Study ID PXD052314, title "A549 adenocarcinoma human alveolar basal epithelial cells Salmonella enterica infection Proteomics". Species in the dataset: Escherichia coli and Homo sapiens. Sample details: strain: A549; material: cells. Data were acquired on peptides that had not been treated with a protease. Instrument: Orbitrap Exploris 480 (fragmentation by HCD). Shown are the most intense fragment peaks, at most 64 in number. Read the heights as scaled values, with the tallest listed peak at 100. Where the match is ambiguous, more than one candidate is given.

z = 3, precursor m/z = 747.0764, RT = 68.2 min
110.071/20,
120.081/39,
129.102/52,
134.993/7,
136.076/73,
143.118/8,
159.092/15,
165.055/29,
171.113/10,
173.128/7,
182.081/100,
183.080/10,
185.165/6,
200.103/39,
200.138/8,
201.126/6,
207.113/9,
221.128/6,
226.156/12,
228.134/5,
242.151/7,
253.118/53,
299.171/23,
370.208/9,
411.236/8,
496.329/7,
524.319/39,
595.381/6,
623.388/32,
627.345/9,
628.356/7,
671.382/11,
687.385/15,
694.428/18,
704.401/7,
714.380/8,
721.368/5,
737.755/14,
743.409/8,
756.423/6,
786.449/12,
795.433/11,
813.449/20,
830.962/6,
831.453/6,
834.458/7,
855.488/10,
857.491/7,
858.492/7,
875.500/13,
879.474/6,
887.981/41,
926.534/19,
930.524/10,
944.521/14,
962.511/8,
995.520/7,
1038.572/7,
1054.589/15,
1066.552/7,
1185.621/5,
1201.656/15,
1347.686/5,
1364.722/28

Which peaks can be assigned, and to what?
* 120.08 = immonium F
* 136.08 = immonium Y
* 143.12 = internal VA-CO
* 171.11 = internal VA
* 182.08 = y_1
* 200.10 = b_2
* 200.14 = internal AK
* 226.16 = internal PK
* 228.13 = internal QV
* 242.15 = internal LQ
* 253.12 = y_2
* 299.17 = b_3
* 370.21 = b_4
* 411.24 = internal PKAN
* 524.32 = internal PKANI
* 623.39 = internal PKANIV
* 627.35 = b_6
* 714.38 = b_7
* 795.43 = b_14 2+
* 813.45 = b_8
* 830.96 = b_15 2+
* 875.50 = y_8
* 879.47 = b_16-NH3 2+
* 887.98 = b_16 2+
* 926.53 = b_9
* 944.52 = b_17 2+
* 962.51 = y_17-NH3 2+
* 1038.57 = y_9
* 1054.59 = b_10
* 1185.62 = y_10
* 1201.66 = b_11
* 1347.69 = b_12-NH3
* 1364.72 = b_12

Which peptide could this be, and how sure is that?
AQVAKESVLQFYPKANIVAY (confident, 99%)